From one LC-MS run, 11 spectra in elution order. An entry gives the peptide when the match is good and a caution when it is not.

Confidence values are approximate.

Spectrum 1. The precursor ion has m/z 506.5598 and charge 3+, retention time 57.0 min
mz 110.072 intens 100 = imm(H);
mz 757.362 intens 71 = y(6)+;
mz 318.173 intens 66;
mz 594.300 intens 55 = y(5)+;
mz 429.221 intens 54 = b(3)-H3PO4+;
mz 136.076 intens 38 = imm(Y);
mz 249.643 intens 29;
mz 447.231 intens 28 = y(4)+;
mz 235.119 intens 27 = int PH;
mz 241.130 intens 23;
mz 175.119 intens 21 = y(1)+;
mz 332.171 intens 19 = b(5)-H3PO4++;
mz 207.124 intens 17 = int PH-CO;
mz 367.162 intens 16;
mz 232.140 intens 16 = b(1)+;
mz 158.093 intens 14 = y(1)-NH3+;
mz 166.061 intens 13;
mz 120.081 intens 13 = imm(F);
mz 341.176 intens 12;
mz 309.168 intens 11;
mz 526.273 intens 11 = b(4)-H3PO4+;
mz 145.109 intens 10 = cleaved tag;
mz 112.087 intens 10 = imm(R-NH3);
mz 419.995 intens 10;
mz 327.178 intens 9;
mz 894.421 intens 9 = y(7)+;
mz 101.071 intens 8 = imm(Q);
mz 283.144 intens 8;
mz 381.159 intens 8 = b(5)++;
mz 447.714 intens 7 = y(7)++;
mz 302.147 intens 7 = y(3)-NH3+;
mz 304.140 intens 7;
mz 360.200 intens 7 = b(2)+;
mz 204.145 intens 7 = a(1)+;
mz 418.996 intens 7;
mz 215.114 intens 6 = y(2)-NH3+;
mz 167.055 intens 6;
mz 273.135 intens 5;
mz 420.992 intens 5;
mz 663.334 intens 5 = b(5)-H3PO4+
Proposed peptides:
  (itraq4)-SQS(ph)PHYFQSGR - 0.95
Error: -0.4 ppm | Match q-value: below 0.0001

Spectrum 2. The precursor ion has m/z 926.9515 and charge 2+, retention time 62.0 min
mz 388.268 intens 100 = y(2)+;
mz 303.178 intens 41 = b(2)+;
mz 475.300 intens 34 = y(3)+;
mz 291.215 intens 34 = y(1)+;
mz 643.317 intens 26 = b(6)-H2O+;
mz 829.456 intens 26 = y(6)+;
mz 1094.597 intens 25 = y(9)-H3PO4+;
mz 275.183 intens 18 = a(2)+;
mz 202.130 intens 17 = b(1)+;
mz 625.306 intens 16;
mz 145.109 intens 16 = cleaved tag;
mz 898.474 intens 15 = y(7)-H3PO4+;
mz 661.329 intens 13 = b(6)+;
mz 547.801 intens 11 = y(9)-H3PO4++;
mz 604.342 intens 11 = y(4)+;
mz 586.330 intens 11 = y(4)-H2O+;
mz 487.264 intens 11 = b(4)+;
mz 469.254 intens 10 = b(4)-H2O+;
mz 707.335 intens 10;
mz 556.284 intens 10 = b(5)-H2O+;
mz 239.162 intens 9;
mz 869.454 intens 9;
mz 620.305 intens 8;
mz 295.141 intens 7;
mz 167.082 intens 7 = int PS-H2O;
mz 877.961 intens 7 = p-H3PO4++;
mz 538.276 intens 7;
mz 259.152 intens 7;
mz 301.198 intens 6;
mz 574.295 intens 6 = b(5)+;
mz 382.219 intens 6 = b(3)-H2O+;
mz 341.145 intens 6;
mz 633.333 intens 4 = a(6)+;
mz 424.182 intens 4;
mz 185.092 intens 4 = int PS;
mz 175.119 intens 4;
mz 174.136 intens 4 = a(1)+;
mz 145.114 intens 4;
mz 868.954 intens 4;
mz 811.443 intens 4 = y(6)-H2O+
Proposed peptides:
  (itraq4)-GTPSSSPVS(ph)PQESPK(itraq4) - 0.99
Error: +1.4 ppm | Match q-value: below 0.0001

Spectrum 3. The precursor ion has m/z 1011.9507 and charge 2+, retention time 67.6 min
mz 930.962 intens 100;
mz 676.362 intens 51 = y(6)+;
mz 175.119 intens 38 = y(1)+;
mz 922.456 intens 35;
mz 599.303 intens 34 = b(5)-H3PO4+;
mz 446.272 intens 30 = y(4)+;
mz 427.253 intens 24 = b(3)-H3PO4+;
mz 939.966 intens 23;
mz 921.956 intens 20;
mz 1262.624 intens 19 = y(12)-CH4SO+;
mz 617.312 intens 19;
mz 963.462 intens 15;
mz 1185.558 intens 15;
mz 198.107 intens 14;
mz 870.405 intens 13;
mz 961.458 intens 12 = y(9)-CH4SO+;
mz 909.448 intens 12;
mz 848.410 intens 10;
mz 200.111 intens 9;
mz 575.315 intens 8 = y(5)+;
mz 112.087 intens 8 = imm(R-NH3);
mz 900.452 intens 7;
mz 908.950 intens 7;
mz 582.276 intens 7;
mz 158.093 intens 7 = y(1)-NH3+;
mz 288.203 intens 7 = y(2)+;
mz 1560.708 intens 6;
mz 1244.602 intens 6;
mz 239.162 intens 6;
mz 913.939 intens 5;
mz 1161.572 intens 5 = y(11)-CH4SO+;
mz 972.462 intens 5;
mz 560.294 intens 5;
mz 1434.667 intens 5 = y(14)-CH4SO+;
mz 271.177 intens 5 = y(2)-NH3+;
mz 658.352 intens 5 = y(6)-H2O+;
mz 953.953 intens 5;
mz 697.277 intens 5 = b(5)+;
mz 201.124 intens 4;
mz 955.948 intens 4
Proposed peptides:
  (itraq4)-RGS(ph)GDTSISM(ox)DTEASIR - 0.80
  (itraq4)-RGSGDTS(ph)ISM(ox)DTEASIR - 0.10
  (itraq4)-RGSGDT(ph)SISM(ox)DTEASIR - 0.05
Positional isomers that this scan does not fully resolve.

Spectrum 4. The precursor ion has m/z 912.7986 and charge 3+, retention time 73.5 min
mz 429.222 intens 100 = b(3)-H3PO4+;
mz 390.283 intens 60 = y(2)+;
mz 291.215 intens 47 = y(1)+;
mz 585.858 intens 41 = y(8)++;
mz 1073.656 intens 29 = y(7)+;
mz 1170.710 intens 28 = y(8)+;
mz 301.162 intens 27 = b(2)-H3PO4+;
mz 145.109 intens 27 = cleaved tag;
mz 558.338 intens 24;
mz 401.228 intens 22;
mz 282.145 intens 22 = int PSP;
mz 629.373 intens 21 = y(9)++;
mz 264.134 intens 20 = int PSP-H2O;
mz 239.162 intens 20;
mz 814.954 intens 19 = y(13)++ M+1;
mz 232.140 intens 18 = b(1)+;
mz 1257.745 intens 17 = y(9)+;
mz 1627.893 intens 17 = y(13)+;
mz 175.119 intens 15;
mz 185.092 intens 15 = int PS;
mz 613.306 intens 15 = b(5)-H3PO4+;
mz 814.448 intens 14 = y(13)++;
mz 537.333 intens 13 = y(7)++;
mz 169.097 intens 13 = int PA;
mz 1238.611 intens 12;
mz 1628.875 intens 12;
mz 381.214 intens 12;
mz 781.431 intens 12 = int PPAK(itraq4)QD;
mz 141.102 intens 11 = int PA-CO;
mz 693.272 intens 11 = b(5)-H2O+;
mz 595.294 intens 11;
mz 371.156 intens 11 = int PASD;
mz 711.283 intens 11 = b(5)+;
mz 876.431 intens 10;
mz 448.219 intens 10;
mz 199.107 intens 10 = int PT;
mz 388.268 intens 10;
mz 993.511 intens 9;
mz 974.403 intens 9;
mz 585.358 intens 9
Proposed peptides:
  (itraq4)-SS(ph)QPSPTTVPASDSPPAK(itraq4)QDVK(itraq4) - 0.80

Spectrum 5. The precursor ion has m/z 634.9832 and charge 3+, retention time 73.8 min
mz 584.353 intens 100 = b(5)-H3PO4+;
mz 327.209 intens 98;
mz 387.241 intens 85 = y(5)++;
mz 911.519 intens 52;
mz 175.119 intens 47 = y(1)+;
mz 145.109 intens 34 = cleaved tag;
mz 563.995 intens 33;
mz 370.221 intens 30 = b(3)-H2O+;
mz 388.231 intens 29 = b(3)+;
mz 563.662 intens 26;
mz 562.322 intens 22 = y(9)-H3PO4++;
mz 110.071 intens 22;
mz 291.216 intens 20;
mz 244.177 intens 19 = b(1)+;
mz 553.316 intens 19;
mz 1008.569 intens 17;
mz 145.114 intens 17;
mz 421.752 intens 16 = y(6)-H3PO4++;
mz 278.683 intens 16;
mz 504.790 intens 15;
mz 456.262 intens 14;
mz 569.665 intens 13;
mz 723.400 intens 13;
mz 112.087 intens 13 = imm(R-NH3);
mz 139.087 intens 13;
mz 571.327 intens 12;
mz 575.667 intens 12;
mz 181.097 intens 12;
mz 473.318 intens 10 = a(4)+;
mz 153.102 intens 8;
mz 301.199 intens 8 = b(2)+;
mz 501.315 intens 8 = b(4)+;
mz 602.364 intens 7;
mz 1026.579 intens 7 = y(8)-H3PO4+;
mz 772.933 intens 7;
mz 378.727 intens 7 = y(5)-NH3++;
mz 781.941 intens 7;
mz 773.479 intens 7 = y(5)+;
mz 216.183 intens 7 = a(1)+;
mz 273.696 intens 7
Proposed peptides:
  (itraq4)-VGSLT(ph)PPSS(ph)PK(itraq4)TQR - 0.95
Error: +1.1 ppm

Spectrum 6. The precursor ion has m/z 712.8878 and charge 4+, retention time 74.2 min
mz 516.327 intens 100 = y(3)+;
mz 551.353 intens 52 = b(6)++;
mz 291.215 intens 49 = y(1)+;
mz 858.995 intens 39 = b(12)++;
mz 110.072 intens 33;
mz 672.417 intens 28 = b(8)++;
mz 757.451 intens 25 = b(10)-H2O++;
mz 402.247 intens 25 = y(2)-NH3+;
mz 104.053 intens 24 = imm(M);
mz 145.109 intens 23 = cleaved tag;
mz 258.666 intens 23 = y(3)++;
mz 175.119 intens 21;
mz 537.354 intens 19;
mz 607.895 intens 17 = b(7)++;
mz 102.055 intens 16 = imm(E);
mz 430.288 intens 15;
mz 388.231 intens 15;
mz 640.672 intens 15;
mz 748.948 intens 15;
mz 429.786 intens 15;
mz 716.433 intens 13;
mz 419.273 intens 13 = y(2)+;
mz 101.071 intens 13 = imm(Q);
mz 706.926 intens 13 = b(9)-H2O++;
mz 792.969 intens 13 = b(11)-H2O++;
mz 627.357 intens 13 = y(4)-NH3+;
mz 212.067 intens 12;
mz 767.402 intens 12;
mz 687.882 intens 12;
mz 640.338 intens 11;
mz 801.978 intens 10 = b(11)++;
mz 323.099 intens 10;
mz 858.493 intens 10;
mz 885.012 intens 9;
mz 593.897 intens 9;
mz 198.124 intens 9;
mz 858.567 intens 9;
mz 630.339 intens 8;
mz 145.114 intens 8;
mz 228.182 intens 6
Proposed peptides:
  (itraq4)-DK(itraq4)K(itraq4)SPLIESTANMENNQPQK(itraq4) - 0.90
Error: -0.9 ppm | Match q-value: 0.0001

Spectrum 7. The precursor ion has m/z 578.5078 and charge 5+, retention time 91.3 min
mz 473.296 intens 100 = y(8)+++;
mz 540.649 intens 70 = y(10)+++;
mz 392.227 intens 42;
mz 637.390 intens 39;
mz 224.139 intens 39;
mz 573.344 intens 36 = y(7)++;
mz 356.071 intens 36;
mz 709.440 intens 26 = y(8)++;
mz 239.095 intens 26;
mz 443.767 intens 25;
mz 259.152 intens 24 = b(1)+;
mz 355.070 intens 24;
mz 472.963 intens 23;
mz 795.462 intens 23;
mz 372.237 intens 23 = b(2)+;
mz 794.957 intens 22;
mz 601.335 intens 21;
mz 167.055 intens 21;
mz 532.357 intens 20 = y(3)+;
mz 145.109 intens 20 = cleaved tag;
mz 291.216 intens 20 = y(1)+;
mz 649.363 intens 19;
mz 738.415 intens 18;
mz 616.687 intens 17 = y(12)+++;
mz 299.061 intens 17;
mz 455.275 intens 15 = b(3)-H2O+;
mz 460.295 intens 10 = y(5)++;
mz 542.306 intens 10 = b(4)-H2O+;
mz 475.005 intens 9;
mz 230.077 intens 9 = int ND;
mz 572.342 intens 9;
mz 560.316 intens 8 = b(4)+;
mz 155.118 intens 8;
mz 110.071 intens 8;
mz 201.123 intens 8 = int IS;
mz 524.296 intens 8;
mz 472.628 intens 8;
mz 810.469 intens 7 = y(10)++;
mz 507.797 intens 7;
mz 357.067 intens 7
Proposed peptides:
  (itraq4)-NLTSSS(ph)LNDISDK(itraq4)PEK(itraq4)DQLK(itraq4) - 0.40
  (itraq4)-NLTSS(ph)SLNDISDK(itraq4)PEK(itraq4)DQLK(itraq4) - 0.40
  (itraq4)-NLT(ph)SSSLNDISDK(itraq4)PEK(itraq4)DQLK(itraq4) - 0.10
Positional isomers that this scan does not fully resolve.

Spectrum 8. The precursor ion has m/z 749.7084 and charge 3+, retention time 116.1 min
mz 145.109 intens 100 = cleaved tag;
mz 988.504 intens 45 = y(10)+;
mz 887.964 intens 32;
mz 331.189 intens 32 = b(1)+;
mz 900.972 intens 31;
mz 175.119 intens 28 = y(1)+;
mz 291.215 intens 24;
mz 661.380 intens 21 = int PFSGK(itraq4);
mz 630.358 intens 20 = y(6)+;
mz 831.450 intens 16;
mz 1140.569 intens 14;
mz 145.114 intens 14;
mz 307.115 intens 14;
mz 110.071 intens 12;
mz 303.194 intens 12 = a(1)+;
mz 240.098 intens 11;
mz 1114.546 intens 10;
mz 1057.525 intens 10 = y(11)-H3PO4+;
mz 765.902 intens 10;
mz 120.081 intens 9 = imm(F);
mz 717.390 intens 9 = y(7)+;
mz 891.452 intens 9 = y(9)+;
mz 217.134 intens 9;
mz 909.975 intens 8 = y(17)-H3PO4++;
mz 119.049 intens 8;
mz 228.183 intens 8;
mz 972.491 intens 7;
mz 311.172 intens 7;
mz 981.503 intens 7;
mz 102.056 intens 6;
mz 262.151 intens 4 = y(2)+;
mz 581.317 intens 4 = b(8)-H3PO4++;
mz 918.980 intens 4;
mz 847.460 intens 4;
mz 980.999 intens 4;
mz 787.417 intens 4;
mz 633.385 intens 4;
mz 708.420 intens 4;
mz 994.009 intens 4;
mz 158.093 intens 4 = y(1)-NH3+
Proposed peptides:
  (itraq4)-WPFSGK(itraq4)TS(ph)PSSSPASLSR - 0.90
Error: +2.6 ppm

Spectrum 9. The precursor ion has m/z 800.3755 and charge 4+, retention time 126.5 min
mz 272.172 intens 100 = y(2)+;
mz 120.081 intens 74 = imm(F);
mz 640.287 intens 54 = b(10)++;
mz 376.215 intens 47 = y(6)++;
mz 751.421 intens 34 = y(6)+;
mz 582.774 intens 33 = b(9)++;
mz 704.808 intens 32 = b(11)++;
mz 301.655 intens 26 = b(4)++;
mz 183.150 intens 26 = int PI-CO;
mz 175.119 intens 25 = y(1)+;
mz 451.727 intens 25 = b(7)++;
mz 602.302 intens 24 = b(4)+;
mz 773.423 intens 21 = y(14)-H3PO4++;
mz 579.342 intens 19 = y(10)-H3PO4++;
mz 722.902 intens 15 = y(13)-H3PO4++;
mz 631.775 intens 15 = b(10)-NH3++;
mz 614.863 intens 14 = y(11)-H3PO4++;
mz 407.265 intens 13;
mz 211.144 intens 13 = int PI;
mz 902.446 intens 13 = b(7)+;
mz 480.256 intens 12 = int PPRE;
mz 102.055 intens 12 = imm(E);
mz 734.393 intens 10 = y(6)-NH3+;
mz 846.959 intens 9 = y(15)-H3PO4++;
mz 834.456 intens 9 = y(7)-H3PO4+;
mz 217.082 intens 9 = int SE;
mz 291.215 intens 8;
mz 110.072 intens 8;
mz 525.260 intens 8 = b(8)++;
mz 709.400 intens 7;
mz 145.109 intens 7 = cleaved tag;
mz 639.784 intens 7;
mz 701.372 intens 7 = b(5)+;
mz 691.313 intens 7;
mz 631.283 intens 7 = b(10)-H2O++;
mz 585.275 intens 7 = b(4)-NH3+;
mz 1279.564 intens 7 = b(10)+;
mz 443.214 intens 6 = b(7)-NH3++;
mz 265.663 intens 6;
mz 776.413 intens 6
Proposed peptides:
  (itraq4)-GREDVSNFDDEFTSEAPILT(ph)PPREPR - 0.99
Error: -1.9 ppm

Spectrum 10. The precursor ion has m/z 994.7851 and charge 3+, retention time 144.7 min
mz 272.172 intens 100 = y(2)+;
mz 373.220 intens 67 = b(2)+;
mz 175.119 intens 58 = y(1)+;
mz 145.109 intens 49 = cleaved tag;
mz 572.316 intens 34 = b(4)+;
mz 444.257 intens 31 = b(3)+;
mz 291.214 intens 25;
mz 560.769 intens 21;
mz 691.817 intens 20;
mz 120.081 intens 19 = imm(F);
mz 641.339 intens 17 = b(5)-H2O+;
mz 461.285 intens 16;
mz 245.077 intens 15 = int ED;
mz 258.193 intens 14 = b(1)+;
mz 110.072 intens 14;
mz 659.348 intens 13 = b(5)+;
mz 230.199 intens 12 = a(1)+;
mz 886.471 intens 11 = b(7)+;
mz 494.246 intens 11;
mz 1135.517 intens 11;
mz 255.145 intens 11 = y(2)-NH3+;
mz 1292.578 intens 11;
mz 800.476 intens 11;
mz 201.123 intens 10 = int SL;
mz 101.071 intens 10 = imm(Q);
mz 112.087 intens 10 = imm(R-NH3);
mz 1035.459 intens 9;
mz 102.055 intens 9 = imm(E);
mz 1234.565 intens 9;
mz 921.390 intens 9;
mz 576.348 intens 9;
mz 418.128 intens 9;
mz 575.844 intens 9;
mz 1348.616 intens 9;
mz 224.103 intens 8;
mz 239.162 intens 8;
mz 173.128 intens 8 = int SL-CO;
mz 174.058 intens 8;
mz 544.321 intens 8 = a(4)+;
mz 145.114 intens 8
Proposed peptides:
  (itraq4)-LDAQSLNLSQEDFDRYMSGQTS(ph)PR - 0.55
  (itraq4)-LDAQSLNLS(ph)QEDFDRYMSGQTSPR - 0.10
  (itraq4)-LDAQSLNLSQEDFDRYMS(ph)GQTSPR - 0.10
  (itraq4)-LDAQSLNLSQEDFDRY(ph)MSGQTSPR - 0.10
Positional isomers that this scan does not fully resolve.

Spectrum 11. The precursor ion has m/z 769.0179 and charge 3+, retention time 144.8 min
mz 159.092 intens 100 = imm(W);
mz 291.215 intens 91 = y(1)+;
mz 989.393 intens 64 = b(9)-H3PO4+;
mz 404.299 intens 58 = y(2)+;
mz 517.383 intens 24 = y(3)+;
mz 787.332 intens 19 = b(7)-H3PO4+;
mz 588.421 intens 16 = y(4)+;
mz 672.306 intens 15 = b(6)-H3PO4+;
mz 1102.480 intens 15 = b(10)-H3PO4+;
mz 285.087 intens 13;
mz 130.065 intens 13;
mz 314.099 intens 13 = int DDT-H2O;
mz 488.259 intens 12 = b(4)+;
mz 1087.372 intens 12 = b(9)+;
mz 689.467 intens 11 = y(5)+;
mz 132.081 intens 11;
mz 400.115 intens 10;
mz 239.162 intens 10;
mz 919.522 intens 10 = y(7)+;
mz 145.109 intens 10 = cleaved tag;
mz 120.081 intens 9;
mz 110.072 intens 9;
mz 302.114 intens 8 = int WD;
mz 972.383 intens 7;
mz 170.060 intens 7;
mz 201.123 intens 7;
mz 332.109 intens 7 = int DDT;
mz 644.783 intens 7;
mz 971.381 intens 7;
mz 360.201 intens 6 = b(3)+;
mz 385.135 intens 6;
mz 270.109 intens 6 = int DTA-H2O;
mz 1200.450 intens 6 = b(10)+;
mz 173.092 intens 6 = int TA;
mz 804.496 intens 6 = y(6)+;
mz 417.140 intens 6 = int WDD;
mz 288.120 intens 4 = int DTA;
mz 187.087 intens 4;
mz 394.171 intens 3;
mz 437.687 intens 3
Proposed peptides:
  (itraq4)-GTGQS(ph)DDSDIWDDTALIK(itraq4) - 0.98
Error: -3.6 ppm | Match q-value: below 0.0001

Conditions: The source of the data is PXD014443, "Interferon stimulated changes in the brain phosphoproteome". This one is from Mus musculus. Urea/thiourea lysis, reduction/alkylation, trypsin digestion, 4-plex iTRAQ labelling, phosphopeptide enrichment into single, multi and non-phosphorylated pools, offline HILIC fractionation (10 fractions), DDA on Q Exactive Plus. Recorded for this sample: material: primary astrocytes; extract: singly phosphorylated peptides; fraction: 2. The peptides result from digestion with trypsin.